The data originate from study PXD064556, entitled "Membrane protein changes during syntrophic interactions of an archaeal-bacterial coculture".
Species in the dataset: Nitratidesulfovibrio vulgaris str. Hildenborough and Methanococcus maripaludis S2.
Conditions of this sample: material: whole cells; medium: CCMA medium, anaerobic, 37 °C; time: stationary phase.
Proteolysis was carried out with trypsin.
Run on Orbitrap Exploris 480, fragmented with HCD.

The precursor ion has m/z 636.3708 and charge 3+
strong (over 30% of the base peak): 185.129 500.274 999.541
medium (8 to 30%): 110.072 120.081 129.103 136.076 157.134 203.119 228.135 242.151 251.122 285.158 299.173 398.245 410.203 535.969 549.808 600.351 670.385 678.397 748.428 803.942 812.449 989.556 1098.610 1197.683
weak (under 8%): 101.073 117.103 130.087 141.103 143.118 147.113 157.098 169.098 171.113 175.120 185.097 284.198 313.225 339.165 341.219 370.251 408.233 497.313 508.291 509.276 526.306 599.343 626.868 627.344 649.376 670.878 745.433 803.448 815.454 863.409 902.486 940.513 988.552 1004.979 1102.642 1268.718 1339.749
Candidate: ALVQGVAAVVPSHGLYAVR
Reliability: very strong, 99%
Modifications: none
Chemical formula: C87H143N25O23
Calculated monoisotopic mass: 1906.0789 Da
Precursor mass error: +6.1 ppm
Intensity explained: 72%
Backbone bonds with an ion: 13 of 18
Precursor neutral mass: 1906.091 Da
Stretches of unproven order: A1-L2, G5-V6, G14-L15, Y16-V18
Ion assignments:
175.120	y1
508.291	y4
678.397	y6
815.454	y7
408.233	y7^2+
902.486	y8
999.541	y9
500.274	y9^2+
1098.610	y10
549.808	y10^2+
1197.683	y11
599.343	y11^2+
1268.718	y12
1339.749	y13
670.385	y13^2+
748.428	y15^2+
812.449	y16^2+
185.129	b2
284.198	b3
803.448	y16-H2O^2+
803.942	y16-NH3^2+
157.134	a2
129.103	int(GV-CO)
143.118	int(VA-CO)
157.098	int(GV)
171.113	int(VA)
228.135	int(VQ)
242.151	int(VAA)
285.158	int(VQG)
299.173	int(GVAA)
341.219	int(LVQ)
398.245	int(LVQG)
101.073	imm Q
110.072	imm H
136.076	imm Y